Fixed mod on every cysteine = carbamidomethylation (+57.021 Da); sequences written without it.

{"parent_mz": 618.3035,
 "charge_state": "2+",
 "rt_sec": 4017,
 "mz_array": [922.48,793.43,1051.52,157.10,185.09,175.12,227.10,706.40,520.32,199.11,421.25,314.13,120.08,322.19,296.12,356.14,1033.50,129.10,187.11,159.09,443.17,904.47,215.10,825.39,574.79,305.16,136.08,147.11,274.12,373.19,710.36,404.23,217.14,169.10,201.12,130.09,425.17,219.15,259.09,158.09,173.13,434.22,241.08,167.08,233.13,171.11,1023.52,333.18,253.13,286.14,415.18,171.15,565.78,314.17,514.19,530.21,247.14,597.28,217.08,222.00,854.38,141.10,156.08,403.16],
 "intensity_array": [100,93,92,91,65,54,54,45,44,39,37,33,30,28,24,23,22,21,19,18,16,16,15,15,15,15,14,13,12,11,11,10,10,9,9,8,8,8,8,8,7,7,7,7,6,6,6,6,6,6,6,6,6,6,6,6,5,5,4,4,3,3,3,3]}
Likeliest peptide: SPEESWVVFR
Reliability: 0.99
Also possible: none found
Share of listed intensity explained: 82%; Bonds covered: 9 of 9; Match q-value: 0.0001; Taxon: Mus musculus; Precursor neutral mass: 1234.592 Da; Order not fixed by the main ion series: none
Peak annotations: 922.48 [y7], 793.43 [y6], 1051.52 [y8], 157.10 [a2], 185.09 [b2], 175.12 [y1], 227.10 [internal-PE], 706.40 [y5], 520.32 [y4], 199.11 [internal-PE-28], 421.25 [y3], 314.13 [b3], 120.08 [immonium F], 322.19 [y2], 296.12 [b3-18], 356.14 [internal-PEE], 1033.50 [y8-18], 159.09 [immonium W], 443.17 [b4], 904.47 [y7-18], 574.79 [y9^2+], 305.16 [y2-17], 274.12 [internal-SW], 373.19 [internal-SWV], 404.23 [y3-17], 425.17 [b4-18], 219.15 [internal-VF-28], 259.09 [internal-EE], 158.09 [y1-17], 241.08 [internal-EE-18], 167.08 [b2-18], 415.18 [a4], 565.78 [y9-18^2+], 530.21 [b5], 247.14 [internal-VF], 217.08 [internal-ES], 403.16 [internal-ESW]

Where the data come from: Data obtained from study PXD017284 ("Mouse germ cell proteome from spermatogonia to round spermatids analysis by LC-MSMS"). The biological source of the sample is Mus musculus. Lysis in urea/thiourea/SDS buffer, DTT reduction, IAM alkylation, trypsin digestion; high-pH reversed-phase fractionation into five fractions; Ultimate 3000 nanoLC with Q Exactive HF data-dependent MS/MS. Sample conditions: material: male germ cells; fraction: fraction 2. Enzyme used for proteolysis: trypsin. Instrument = Q Exactive HF; fragmentation = HCD.